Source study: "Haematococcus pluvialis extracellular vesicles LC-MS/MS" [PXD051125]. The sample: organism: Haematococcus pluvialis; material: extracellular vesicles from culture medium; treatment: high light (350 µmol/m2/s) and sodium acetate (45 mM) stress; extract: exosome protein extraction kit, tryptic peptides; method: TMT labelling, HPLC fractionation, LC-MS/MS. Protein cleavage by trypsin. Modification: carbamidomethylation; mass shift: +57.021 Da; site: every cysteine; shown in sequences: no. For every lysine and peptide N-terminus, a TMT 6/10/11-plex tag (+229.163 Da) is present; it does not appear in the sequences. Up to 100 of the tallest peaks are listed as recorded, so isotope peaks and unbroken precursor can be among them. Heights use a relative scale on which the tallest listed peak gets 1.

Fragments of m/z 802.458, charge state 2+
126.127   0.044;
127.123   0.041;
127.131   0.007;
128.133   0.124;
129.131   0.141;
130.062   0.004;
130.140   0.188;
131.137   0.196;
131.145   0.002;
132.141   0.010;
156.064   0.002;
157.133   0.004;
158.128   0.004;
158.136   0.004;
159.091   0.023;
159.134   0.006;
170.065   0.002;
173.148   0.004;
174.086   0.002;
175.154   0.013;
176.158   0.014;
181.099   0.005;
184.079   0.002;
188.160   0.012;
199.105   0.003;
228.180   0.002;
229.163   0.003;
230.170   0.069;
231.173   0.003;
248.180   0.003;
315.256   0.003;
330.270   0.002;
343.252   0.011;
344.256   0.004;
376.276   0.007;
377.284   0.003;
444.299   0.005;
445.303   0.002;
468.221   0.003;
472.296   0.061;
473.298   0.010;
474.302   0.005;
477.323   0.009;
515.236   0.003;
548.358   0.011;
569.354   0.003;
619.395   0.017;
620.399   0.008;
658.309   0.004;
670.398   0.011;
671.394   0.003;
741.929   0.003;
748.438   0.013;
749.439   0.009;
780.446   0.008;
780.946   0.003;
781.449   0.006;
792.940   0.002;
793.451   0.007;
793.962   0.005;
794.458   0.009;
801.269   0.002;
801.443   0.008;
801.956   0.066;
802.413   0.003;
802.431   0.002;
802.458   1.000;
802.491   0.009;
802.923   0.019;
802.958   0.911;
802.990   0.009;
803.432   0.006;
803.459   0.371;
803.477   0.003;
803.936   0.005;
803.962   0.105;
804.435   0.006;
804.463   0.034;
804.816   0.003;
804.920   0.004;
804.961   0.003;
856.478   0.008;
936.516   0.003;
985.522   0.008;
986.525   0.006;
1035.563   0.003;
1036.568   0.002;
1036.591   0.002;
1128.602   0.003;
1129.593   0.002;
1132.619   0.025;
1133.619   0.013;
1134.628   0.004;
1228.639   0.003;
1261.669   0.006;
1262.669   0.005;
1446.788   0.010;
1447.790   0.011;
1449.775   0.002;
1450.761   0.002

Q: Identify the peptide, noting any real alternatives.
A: LEPTWEAATK
Confidence in the match: confident

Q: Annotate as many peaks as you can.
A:
126.13 reporter
127.12 reporter
127.13 reporter
128.13 reporter
129.13 reporter
130.14 reporter
131.14 reporter
131.15 reporter
132.14 reporter isotope
159.09 immonium W
230.17 intact tag
231.17 intact tag isotope
315.26 a1+
343.25 b1+
344.26 b1+ isotope
376.28 y1+
444.30 a2+
445.30 a2+ isotope
472.30 b2+
473.30 b2+ isotope
474.30 b2+ 2nd isotope
477.32 y2+
548.36 y3+
569.35 b3+
619.40 y4+
620.40 y4+ isotope
670.40 b4+
748.44 y5+
749.44 y5+ isotope
793.45 p-H2O++
802.46 p++
802.96 p++ isotope
803.46 p++ 2nd isotope
803.96 p++ 3rd isotope
856.48 b5+
985.52 b6+
986.53 b6+ isotope
1035.56 y7+
1036.57 y7+ isotope
1132.62 y8+
1133.62 y8+ isotope
1134.63 y8+ 2nd isotope
1228.64 b9+
1261.67 y9+
1262.67 y9+ isotope

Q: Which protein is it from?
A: Thioredoxin domain-containing protein (HaLaN_14481, A0A699Z8M2, Haematococcus lacustris), residues 63 to 72.

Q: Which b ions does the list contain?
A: b1, b2, b3, b4, b5, b6 and b9.

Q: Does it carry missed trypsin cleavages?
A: No site was missed.

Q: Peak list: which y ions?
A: y1, y2, y3, y4, y5, y7, y8 and y9.